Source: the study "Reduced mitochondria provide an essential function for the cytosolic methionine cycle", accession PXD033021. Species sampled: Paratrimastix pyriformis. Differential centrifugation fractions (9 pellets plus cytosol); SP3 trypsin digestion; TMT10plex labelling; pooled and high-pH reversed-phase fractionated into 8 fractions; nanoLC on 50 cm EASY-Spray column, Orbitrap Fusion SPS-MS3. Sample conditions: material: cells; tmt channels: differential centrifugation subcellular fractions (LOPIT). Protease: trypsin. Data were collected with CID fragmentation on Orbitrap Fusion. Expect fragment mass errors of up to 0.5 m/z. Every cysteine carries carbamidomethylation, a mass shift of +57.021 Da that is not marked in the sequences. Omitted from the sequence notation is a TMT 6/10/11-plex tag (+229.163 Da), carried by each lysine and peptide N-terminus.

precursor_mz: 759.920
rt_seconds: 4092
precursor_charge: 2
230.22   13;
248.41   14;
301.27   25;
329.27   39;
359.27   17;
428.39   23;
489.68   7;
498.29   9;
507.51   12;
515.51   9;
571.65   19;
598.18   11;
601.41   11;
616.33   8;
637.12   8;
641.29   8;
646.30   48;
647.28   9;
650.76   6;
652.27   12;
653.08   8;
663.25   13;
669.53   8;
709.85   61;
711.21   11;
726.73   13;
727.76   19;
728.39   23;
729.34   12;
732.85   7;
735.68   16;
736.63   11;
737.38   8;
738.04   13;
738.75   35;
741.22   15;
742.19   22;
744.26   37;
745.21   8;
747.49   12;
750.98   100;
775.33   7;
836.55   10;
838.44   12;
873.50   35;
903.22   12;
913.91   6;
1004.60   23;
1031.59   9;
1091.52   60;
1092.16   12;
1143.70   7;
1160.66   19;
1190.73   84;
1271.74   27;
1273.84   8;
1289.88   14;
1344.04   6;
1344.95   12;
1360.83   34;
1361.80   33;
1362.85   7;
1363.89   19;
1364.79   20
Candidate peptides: {"VVSTQEGTELAR": "99%"}
Monoisotopic mass: 1517.8252 Da
Intensity explained: 43%
Backbone bonds with an ion: 9 of 11
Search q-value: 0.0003
From protein: transketolase (PAPYR_458, A0ABQ8UYJ8)
Location: 96-107
Species: Paratrimastix pyriformis
Ion assignments: 750.98 prec-H2O++; 1190.73 y11; 1091.52 y10; 646.30 y6; 329.27 b1; 873.50 b6; 301.27 a1; 428.39 b2; 1004.60 y9; 1160.66 b9; 359.27 y3; 647.28 y6 M+1; 1031.59 b8; 515.51 b3; 1273.84 b10; 616.33 b4; 775.33 y7; 1143.70 b9-NH3